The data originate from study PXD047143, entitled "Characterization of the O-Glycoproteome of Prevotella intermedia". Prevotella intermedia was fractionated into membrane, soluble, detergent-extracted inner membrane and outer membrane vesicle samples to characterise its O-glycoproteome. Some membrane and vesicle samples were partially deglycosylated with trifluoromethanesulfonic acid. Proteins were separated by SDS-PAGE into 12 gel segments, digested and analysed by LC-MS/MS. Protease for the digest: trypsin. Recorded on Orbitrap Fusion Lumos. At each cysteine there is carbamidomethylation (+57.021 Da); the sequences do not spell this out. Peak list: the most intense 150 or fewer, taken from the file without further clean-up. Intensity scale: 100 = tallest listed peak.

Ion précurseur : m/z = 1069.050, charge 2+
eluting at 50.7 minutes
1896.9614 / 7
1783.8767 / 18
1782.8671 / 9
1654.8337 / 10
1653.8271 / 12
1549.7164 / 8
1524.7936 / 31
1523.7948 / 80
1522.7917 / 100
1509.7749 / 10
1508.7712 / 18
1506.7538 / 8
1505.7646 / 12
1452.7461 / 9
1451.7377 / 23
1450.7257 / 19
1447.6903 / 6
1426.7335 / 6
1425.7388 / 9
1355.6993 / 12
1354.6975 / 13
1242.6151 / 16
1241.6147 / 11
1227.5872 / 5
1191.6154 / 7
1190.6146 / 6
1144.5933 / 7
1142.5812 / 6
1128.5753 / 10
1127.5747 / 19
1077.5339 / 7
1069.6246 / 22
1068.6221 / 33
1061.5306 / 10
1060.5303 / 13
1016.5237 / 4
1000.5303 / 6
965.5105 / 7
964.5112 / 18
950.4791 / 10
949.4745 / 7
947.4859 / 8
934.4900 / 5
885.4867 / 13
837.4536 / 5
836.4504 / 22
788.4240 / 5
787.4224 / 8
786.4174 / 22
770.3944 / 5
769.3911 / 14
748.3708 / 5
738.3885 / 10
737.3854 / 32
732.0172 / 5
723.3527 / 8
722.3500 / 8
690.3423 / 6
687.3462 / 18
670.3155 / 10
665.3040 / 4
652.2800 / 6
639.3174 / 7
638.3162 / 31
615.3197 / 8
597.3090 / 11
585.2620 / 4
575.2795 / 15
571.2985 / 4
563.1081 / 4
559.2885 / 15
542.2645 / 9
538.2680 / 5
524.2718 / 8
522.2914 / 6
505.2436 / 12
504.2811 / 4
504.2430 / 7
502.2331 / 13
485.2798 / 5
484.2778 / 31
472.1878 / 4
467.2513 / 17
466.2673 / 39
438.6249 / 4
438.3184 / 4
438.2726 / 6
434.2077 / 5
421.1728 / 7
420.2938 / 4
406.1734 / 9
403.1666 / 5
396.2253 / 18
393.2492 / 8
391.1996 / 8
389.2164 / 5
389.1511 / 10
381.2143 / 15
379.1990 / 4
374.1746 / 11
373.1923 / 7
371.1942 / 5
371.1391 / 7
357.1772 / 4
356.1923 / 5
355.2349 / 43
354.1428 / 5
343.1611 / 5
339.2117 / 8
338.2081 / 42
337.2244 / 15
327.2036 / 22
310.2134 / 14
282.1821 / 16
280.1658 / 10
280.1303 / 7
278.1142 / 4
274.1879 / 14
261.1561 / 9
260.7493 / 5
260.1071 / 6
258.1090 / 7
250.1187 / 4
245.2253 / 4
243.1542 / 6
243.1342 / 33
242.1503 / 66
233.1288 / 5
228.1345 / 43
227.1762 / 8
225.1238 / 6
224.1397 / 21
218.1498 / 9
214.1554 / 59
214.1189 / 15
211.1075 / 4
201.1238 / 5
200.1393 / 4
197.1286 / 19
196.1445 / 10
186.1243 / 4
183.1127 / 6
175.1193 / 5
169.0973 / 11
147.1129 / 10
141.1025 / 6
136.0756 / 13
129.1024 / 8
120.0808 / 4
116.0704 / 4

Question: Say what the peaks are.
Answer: 1522.7917 (y13); 1523.7948 (y13 M+1); 242.1503 (b2); 214.1554 (a2); 355.2349 (b3); 228.1345 (internal-LN); 338.2081 (b3-NH3); 466.2673 (b4-H2O); 243.1342 (internal-IE); 737.3854 (y6); 484.2778 (b4); 638.3162 (y5); 1524.7936 (y13 M+2); 327.2036 (internal-QVV); 836.4504 (y7); 224.1397 (b2-H2O); 1127.5747 (y9); 964.5112 (y8); 396.2253 (internal-PALN); 687.3462 (internal-PALNYQ); 1783.8767 (y15 M+1); 467.2513 (b4-NH3); 1242.6151 (y10 M+1); 282.1821 (internal-PAL); 381.2143 (y3); 559.2885 (internal-PALNY); 214.1189 (internal-VN); 337.2244 (b3-H2O); 1060.5303 (precursor-NH3^2+); 136.0756 (Imm-Y); 1354.6975 (y11); 1505.7646 (y13-NH3); 505.2436 (internal-NYQV); 1653.8271 (y14); 1355.6993 (y11 M+1); 169.0973 (internal-PA); 1241.6147 (y10); 374.1746 (internal-IEM); 597.3090 (b5-H2O); 738.3885 (y6 M+1); 147.1129 (y1); 1654.8337 (y14 M+1); 1128.5753 (y9 M+1); 1782.8671 (y15); 218.1498 (y2); 1425.7388 (y12); 406.1734 (internal-NYQ); 129.1024 (y1-H2O); 339.2117 (b3-NH3 M+1); 615.3197 (b5); 947.4859 (y8-NH3); 227.1762 (internal-LI); 391.1996 (internal-LNY); 524.2718 (y4); 258.1090 (internal-NE(me)); 639.3174 (y5 M+1); 965.5105 (y8 M+1); 421.1728 (internal-NE(me)Y); 1426.7335 (y12 M+1); 225.1238 (b2-NH3); 243.1542 (b2 M+1); 141.1025 (internal-PA-CO); 837.4536 (y7 M+1); 485.2798 (b4 M+1); 201.1238 (y2-NH3); 357.1772 (internal-VNE(me)); 250.1187 (internal-NY-CO); 186.1243 (internal-VN-CO); 200.1393 (y2-H2O); 278.1142 (internal-NY)

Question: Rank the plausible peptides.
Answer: QLIEMPALNYQVVNE(me)YAK
Confidence: 0.90
Next best: none close